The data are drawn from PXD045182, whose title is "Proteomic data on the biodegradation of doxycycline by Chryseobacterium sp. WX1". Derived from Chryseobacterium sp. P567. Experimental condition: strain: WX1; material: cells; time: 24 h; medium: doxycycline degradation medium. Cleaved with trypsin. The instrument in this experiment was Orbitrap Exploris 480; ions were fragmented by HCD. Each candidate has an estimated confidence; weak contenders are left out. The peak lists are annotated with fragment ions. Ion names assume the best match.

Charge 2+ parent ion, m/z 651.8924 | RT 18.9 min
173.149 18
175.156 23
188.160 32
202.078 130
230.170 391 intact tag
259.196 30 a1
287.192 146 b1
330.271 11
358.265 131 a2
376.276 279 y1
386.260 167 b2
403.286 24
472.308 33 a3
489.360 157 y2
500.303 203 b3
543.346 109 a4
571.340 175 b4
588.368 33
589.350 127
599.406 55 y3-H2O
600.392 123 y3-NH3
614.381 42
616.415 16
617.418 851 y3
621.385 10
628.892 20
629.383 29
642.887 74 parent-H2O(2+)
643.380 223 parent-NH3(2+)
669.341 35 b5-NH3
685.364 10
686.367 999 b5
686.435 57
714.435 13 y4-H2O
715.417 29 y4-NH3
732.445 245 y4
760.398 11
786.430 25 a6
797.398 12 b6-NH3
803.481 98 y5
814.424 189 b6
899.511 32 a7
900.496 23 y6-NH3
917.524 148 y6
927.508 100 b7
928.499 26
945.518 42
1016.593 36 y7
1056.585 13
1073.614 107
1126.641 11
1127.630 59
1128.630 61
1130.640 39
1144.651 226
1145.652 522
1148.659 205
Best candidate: [TMT6plex]-GVNAN[Deamidated]QLK[TMT6plex], 0.99
Modifications: a TMT 6/10/11-plex tag on the N-terminus, deamidation on N5 and a TMT 6/10/11-plex tag on K8; Formula: C51[13C]8H101N13[15N]2O17; Theoretical neutral mass: 1301.7709 Da; Error: -0.5 ppm; Bonds covered: 7 of 7; From protein: OmpA family protein (EU348_11990, A0A411DNB2); Protein positions: 425-432; Order taken from the database: none